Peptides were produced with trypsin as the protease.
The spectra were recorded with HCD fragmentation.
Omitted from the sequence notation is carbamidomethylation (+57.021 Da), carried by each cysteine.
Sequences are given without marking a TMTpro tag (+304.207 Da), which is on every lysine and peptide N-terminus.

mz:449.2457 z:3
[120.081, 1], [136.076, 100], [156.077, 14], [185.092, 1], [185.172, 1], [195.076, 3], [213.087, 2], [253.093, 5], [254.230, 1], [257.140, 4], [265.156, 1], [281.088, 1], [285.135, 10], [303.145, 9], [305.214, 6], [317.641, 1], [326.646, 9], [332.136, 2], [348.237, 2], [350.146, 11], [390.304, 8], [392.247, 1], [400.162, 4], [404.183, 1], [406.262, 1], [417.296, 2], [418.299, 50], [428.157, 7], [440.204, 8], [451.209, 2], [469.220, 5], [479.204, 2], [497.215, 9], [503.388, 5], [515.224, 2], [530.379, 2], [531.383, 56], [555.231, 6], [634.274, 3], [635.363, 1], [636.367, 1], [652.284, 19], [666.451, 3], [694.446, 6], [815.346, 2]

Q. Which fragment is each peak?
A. 120.08: imm F, 136.08: imm Y, 156.08: y1, 185.09: int(PD-CO), 213.09: int(PD), 253.09: int(DH), 285.14: y2-H2O, 303.15: y2, 305.21: cleaved tag, 317.64: y5-H2O(2+), 326.65: y5(2+), 350.15: int(PDH), 390.30: a1, 400.16: int(DHF), 418.30: b1, 440.20: y3, 497.22: int(PDHF), 503.39: a2, 531.38: b2, 555.23: y4, 634.27: y5-H2O, 652.28: y5, 666.45: a3, 694.45: b3, 815.35: y6

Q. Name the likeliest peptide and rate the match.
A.
- LLYPDHFH (99%)

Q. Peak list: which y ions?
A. y1, y2, y3, y4, y5 and y6.